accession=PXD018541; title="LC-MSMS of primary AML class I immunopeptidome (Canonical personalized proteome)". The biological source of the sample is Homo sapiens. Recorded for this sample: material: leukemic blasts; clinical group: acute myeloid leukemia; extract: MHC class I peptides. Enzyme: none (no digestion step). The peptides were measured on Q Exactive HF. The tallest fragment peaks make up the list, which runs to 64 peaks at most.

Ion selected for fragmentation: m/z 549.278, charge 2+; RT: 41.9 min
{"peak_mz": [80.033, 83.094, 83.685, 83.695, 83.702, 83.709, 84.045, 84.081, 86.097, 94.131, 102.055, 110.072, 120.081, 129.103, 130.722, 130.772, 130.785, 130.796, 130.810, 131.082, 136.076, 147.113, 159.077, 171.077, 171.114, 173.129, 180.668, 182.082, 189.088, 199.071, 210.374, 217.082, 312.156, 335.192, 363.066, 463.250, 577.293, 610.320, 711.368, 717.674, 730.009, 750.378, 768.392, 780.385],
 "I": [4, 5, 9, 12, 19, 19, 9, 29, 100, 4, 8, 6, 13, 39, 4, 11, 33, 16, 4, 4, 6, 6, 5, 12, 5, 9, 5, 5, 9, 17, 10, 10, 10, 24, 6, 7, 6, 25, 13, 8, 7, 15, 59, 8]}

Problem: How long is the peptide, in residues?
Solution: Residues: 10.

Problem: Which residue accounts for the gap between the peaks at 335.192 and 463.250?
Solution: Observed 128.058, residue mass 128.059, matched to glutamine (Q).

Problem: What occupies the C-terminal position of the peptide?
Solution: K, lysine.

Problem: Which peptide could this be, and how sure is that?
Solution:
1. ESLGTFQSTK | very high, 99%

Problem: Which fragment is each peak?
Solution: imm L/I (86.097) | y7 (768.392) | y1-H2O (129.103) | imm K-NH3 (84.081) | y5 (610.320) | y3 (335.192) | b2-H2O (199.071) | y7-H2O (750.378) | y6 (711.368) | imm F (120.081) | b3-H2O (312.156) | b2 (217.082) | a2 (189.088) | imm E-H2O (84.045) | a1 (102.055) | y4 (463.250) | y1 (147.113) | internal LG (171.114) | internal GT (159.077) | internal GT-CO (131.082)

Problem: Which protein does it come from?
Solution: Pre-mRNA-splicing factor SYF1 (XAB2, Q9HCS7), residues 495 to 504.

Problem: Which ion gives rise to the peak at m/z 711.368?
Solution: The signal at m/z 711.368 corresponds to y6, namely the last 6 residues (TFQSTK), charge 1+.

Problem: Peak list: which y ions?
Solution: y1, y3, y4, y5, y6 and y7.

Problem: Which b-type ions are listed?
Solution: b2.